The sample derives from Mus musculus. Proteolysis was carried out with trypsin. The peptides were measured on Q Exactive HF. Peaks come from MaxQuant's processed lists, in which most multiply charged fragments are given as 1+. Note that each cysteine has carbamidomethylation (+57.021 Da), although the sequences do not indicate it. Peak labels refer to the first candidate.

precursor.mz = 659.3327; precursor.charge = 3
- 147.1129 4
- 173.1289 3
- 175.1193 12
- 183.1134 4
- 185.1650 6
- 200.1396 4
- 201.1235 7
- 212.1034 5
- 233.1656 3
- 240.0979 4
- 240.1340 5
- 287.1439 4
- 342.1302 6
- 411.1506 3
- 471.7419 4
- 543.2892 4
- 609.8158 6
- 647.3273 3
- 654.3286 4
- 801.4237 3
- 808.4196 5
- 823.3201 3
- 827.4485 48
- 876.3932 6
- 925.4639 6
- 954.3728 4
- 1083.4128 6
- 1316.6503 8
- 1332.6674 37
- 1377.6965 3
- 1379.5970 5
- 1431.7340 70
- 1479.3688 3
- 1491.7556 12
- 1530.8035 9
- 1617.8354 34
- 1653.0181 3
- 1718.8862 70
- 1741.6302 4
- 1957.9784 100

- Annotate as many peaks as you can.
  175.12: y1+ +R
543.29: y5+
827.45: y7+ +QR
471.74: y8++ +D
609.82: y10++ +YI
1332.67: y11+ +N
1431.73: y12+ +V
1530.80: y13+ +V
1617.84: y14+ +S
1718.89: y15+ +T
240.10: b2-H2O+
342.13: b3-NH3+
240.13: internal PAA

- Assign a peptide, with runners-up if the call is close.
  QETSVVNYIDQRPAAER - firm, 99%

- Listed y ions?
  y1, y5, y7, y8, y10, y11, y12, y13, y14 and y15.